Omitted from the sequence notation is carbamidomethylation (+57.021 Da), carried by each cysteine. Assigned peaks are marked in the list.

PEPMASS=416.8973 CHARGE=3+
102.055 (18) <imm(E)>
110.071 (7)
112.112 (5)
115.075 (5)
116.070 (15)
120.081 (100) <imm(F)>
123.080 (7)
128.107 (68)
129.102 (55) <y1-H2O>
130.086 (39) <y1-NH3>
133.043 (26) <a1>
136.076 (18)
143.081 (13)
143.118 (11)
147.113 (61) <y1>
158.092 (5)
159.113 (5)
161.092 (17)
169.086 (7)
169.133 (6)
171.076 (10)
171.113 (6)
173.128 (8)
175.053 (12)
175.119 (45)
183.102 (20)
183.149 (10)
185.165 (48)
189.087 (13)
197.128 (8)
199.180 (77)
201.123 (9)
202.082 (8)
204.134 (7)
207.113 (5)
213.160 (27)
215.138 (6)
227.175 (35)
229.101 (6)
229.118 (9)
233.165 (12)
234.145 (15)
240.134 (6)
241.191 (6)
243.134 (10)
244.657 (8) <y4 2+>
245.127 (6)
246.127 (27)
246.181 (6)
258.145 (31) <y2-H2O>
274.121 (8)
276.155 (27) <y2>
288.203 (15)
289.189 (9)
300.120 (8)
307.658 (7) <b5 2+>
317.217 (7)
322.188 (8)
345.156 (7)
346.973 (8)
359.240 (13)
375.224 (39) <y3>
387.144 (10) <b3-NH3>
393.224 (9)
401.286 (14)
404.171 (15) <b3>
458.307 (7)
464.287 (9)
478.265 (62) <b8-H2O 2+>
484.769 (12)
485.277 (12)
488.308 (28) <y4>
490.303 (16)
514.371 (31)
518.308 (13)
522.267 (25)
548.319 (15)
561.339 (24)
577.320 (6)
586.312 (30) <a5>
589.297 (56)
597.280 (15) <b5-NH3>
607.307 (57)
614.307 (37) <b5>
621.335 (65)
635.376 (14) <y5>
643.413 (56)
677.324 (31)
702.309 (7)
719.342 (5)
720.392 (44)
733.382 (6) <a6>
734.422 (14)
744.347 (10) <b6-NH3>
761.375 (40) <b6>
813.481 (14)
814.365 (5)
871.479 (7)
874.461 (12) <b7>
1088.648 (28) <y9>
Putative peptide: CSRPLFIVEK
Reliability: high
Theoretical neutral mass: 1247.6696 Da
Backbone bonds with an ion: 7 of 9
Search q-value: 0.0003
Residues the ladder does not order: S2-R3, P4-L5

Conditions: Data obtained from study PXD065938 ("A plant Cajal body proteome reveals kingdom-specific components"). The biological material was derived from Nicotiana benthamiana. The peptides result from digestion with trypsin. Note that fragments of known charge are reported as if singly charged.